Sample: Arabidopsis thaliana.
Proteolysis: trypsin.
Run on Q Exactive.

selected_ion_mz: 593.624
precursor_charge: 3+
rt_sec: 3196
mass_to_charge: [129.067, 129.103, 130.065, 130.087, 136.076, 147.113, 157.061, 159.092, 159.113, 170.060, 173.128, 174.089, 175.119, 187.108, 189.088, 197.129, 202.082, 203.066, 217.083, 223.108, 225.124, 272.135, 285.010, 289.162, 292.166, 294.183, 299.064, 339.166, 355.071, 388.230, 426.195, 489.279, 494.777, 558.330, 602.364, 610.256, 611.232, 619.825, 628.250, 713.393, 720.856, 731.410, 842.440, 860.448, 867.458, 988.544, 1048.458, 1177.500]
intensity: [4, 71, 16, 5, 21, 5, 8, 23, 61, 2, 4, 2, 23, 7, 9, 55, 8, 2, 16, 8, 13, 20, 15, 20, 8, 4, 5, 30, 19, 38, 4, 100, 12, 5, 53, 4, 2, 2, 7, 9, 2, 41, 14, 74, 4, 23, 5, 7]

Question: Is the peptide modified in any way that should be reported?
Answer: Yes, the peptide carries cyclisation to pyroglutamate on the N-terminus.

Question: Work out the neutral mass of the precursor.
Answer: With 1.00728 as the proton mass, (m/z − 1.00728) × 3 = 1777.850 Da.

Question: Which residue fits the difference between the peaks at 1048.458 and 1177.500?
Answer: The distance between the peaks is 129.042, which fits the residue mass of glutamate (E), 129.043.

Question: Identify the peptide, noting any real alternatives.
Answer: (pyro)-QLNSDSYKEELTVNR, firm, 99%

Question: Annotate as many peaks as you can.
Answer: 489.279 [y4]; 860.448 [y7]; 197.129 [a2]; 602.364 [y5]; 731.410 [y6]; 388.230 [y3]; 339.166 [b3]; 988.544 [y8]; 175.119 [y1]; 136.076 [immonium Y]; 272.135 [y2-NH3]; 289.162 [y2]; 842.440 [y7-H2O]; 225.124 [b2]; 494.777 [y8^2]; 713.393 [y6-H2O]; 292.166 [internal YK]; 202.082 [internal NS]; 628.250 [b6]; 1177.500 [b10]; 1048.458 [b9]; 610.256 [b6-H2O]; 426.195 [b4]; 611.232 [b6-NH3]; 203.066 [internal SD]; 619.825 [y10^2]; 174.089 [internal NS-CO]; 720.856 [y12^2]

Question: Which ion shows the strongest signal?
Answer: m/z 489.279 = y4; the last 4 residues (TVNR), charge 1+.

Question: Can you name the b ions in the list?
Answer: b2, b3, b4, b6, b9 and b10.

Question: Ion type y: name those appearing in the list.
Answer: y1, y2, y3, y4, y5, y6, y7, y8, y10 and y12.